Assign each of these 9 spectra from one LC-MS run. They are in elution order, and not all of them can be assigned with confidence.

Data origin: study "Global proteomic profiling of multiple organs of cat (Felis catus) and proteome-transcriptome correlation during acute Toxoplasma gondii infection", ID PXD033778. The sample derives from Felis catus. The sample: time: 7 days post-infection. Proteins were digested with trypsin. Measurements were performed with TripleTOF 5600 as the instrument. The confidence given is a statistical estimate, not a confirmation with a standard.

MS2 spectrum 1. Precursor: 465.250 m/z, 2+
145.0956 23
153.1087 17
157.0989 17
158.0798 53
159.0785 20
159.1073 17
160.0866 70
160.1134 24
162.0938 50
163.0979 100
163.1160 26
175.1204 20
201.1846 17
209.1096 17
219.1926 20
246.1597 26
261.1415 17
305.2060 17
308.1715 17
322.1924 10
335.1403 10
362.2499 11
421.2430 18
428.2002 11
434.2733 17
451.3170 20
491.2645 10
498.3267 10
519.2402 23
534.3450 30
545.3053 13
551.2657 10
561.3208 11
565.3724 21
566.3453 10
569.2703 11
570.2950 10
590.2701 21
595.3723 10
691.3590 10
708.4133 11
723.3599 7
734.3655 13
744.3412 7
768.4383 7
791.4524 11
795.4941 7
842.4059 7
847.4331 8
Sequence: no reliable match

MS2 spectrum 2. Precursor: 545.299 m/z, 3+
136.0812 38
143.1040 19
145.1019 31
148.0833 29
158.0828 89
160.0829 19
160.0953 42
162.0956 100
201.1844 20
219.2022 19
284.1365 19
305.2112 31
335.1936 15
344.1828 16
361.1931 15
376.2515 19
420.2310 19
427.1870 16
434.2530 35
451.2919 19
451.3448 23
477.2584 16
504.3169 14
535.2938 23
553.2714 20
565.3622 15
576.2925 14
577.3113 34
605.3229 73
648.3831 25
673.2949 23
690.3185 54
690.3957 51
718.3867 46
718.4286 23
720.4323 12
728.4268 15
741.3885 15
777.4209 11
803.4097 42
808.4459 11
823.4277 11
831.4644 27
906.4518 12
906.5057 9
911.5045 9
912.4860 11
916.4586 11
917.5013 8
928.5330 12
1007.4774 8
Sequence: [iTRAQ8plex]-ETLEEYNK[iTRAQ8plex] [0.80]
Interpreted peaks:
305.2112: intact tag
420.2310: y4-H2O++
434.2530: b1
535.2938: b2
565.3622: y2
648.3831: b3
728.4268: y3
777.4209: b4
906.4518: b5

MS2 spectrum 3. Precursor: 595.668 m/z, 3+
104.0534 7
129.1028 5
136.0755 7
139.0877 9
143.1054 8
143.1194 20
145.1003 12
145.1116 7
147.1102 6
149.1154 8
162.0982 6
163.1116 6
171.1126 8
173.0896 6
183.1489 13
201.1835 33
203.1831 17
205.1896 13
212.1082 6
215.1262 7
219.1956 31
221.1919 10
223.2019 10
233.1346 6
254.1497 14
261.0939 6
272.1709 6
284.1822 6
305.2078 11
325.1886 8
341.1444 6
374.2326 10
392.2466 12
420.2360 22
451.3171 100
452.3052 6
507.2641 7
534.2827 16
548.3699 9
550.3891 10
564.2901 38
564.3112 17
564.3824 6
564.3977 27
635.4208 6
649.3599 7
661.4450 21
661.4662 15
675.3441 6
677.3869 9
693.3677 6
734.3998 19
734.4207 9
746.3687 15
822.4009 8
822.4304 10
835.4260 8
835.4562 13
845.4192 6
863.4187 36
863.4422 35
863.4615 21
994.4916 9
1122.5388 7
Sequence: [iTRAQ8plex]-DNPDLGTAFVK[iTRAQ8plex] [0.70]
Interpreted peaks:
392.2466: a1
420.2360: b1
451.3171: y1
534.2827: b2
550.3891: y2
746.3687: b4

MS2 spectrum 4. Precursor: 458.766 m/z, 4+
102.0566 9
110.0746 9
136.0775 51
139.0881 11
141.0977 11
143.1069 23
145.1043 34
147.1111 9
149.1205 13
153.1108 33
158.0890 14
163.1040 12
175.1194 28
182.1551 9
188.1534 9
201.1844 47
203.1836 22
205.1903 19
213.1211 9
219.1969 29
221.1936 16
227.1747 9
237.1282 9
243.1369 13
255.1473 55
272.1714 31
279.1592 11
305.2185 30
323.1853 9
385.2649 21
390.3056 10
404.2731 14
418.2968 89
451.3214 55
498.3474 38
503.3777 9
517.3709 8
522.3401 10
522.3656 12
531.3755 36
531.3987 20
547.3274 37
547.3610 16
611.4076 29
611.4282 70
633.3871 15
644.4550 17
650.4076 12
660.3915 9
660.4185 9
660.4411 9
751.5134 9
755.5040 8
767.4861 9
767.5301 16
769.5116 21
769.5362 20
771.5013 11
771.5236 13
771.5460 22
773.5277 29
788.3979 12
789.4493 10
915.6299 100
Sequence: not identified

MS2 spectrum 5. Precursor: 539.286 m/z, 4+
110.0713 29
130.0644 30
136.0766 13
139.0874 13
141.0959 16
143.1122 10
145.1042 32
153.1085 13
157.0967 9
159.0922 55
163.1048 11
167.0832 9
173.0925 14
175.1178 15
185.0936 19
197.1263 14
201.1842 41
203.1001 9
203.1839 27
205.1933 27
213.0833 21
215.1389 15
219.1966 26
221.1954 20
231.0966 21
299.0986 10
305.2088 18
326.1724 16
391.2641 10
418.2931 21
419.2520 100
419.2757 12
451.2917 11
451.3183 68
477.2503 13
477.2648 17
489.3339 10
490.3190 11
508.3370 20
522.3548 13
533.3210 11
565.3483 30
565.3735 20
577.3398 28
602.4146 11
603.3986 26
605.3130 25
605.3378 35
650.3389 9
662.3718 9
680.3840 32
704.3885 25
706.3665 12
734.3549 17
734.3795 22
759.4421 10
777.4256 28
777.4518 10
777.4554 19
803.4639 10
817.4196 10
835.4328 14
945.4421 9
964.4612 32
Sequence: [iTRAQ8plex]-NWETEITAQPDGGK[iTRAQ8plex] [0.95]
Elemental formula: C80[13C]14H148N24[15N]2O31 | Calculated monoisotopic mass: 2153.1214 Da | Share of listed intensity explained: 35% | Cleavages seen: 9 of 13 | Taxon: Felis catus
Interpreted peaks:
159.0922: immonium W
391.2641: a1
419.2520: b1
451.3183: y1
508.3370: y2
577.3398: a2
605.3378: b2
662.3718: y4-H2O
680.3840: y4
734.3795: b3
759.4421: y5-H2O
777.4518: y5
817.4196: b4-H2O
835.4328: b4
964.4612: b5

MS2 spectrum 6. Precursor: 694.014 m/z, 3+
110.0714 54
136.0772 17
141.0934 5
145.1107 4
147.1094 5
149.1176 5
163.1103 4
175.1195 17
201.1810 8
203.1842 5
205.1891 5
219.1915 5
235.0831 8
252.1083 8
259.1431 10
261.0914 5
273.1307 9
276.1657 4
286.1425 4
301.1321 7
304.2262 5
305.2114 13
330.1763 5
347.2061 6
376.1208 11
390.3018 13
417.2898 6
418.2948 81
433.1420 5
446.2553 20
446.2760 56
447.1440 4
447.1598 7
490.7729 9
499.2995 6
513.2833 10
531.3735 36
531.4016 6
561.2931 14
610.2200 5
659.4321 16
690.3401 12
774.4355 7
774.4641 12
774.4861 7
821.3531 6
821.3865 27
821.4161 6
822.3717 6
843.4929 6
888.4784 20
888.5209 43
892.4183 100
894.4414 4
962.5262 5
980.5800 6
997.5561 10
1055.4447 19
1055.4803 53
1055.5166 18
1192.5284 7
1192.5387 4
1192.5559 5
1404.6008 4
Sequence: no confident match

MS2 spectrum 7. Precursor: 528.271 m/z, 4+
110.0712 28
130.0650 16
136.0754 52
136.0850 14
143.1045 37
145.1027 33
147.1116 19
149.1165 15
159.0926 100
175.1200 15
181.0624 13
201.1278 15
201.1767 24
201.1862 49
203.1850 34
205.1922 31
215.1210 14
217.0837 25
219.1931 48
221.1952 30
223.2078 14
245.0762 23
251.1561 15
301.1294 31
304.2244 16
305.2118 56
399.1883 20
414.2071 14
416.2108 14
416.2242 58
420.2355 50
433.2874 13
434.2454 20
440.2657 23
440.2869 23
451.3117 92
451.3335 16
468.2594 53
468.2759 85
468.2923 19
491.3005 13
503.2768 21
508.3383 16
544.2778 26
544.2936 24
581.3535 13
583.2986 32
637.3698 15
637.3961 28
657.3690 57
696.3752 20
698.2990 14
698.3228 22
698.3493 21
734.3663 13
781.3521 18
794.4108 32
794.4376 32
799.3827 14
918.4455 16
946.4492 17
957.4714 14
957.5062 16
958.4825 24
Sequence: no confident match

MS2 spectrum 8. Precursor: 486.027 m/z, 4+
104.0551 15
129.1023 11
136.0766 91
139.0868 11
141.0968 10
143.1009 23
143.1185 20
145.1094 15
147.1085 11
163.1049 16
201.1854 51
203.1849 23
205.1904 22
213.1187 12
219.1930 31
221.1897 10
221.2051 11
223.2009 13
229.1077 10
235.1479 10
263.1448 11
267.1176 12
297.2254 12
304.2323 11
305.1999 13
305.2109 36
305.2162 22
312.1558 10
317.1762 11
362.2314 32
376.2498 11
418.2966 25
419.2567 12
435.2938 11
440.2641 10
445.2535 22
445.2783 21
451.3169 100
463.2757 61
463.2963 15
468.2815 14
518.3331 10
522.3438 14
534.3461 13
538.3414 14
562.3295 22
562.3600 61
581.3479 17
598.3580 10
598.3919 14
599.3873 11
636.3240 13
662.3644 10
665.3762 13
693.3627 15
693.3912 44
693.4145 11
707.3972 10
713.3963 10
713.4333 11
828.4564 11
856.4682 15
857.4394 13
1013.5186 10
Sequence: none found

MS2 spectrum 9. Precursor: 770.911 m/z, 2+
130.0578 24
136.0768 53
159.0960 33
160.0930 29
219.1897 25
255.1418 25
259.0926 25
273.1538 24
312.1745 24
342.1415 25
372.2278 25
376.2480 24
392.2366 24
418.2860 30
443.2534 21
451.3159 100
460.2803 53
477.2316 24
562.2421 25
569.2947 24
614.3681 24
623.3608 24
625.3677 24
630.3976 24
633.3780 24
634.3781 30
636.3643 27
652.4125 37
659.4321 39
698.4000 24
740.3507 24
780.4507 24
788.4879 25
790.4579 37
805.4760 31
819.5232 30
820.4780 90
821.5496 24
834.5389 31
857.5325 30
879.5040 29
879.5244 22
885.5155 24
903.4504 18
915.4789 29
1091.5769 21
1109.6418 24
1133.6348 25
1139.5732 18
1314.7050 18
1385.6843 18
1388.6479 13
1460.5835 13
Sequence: no confident match